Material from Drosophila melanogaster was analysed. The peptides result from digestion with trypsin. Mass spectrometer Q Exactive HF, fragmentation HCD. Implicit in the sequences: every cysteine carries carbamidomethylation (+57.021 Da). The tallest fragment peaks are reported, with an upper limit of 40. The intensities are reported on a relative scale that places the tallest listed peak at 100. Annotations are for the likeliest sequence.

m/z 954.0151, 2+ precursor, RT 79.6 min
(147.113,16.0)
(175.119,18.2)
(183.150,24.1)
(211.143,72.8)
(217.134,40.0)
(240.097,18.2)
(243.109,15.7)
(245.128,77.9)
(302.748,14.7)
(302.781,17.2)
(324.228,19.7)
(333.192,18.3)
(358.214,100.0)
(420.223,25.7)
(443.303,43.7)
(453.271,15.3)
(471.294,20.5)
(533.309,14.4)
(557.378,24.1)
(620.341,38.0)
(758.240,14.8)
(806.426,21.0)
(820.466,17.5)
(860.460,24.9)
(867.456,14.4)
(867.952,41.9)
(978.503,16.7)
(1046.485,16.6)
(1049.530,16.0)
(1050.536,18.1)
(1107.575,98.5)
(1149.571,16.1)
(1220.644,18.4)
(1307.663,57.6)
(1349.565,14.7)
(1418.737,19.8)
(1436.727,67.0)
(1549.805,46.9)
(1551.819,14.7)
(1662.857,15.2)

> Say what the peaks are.
m/z 147.113: y1 +K
m/z 333.192: y2 +W
m/z 420.223: y3 +S
m/z 533.309: y4 +L
m/z 620.341: y5 +S
m/z 820.466: y7 +SL
m/z 1050.536: y9 +TE
m/z 1107.575: y10 +G
m/z 1220.644: y11 +I
m/z 1307.663: y12 +S
m/z 1436.727: y13 +E
m/z 1549.805: y14 +I
m/z 245.128: b2 +FP
m/z 358.214: b3 +L
m/z 471.294: b4 +I
m/z 1418.737: y13-H2O
m/z 217.134: a2
m/z 443.303: a4
m/z 183.150: internal-PL-CO
m/z 211.143: internal-PL
m/z 324.228: internal-PLI
m/z 453.271: internal-PLIE

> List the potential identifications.
FPLIESIGTESLSLSWK 99%

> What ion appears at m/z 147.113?
m/z 147.113 represents y1, namely the last residue (K), charge 1+.

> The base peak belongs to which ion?
That peak, m/z 358.214, is b3: the first 3 residues (FPL), charge 1+.

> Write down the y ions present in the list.
y1, y2, y3, y4, y5, y7, y9, y10, y11, y12, y13 and y14.

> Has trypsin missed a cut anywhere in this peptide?
No site was missed.